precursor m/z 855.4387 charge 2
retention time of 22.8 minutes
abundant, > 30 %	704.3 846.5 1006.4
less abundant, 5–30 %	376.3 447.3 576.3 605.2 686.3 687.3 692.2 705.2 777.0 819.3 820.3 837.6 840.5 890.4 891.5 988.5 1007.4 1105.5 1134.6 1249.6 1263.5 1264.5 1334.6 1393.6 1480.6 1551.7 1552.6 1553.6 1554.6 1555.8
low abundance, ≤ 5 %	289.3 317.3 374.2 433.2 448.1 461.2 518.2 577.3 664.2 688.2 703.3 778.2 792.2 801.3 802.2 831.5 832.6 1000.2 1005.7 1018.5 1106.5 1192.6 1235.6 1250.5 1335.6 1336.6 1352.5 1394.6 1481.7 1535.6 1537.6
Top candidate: [TMT6plex]-SGSGSSQADQEAK[TMT6plex]
Certainty: 99%
PTMs: a TMT 6/10/11-plex tag on the N-terminus and a TMT 6/10/11-plex tag on K13
Chemical formula: C63[13C]8H118N18[15N]2O28
Calculated monoisotopic mass: 1708.8634 Da
Mass error: -0.3 ppm
Cleavages seen: 12 of 12
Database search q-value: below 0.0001
Protein match: Ubiquitin-conjugating enzyme E2 J1 (Ube2j1, Q9JJZ4)
Residues: 165-177
Residues whose order the peaks leave open: none
Peaks accounted for: b9 at 1006.4, y4 at 704.3, precursor-18^2+ at 846.5, y2 at 447.3, b11 at 1263.5, y6 at 890.4, b12 at 1334.6, y4-17 at 687.3, b7 at 820.3, b9 M+1 at 1007.4, y1 at 376.3, y4 M+1 at 705.2, y5 at 819.3, y4-18 at 686.3, b10 at 1134.6, y3 at 576.3, y12 at 1393.6, y8 at 1105.5, b5 at 605.2, y10 at 1249.6, b11 M+1 at 1264.5, b6 at 692.2, b9-18 at 988.5, y9 at 1192.6, b3 at 461.2, b4 at 518.2, b1 at 317.3, y7 at 1018.5, y11 at 1336.6, a3 at 433.2, b2 at 374.2, y12 M+1 at 1394.6, b12 M+1 at 1335.6, y4-17 M+1 at 688.2, y10 M+1 at 1250.5, y2 M+1 at 448.1

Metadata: The sample was taken from Mus musculus. Proteolysis: trypsin. Fragmented using CID. Fragment masses are of low resolution, good to about 0.5 m/z.